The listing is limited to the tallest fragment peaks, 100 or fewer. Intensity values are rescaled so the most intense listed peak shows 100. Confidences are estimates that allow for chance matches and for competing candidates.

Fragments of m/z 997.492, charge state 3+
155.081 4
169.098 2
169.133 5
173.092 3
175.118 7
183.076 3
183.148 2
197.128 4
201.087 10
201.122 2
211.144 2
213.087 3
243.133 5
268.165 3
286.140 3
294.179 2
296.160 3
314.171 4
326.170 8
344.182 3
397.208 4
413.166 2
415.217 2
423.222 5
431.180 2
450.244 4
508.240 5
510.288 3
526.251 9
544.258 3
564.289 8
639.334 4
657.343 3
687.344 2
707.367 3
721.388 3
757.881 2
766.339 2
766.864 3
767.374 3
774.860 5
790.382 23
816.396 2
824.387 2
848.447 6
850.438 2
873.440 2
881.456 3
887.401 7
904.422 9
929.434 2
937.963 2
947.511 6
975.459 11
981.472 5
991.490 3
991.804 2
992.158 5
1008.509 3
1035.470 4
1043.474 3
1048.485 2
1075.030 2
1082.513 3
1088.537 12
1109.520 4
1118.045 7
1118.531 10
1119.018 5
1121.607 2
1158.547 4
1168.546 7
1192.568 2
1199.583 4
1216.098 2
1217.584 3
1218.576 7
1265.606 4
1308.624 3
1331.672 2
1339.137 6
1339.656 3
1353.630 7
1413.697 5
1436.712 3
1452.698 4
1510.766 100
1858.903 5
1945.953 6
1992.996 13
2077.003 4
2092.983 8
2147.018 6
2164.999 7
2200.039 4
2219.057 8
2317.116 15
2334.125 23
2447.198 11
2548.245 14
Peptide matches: no reliable match

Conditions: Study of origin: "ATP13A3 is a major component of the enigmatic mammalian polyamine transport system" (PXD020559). The sample analysed here came from Cricetulus griseus. The study asks why mutant Chinese hamster ovary cells (CHO-MG) take up less polyamine and resist the polyamine synthesis inhibitor MGBG. Label-free membrane proteomics compared four biological replicates each of wild-type CHO and CHO-MG cells, alongside genome sequencing and knockdown or complementation of ATP13A3. Experimental condition: strain: CHO cells; material: cells; extract: membrane fraction. The digesting enzyme was trypsin. What were the spectra measured on? Q Exactive HF. Multiply charged fragments may be listed at their singly charged m/z, since the data were charge-deconvoluted.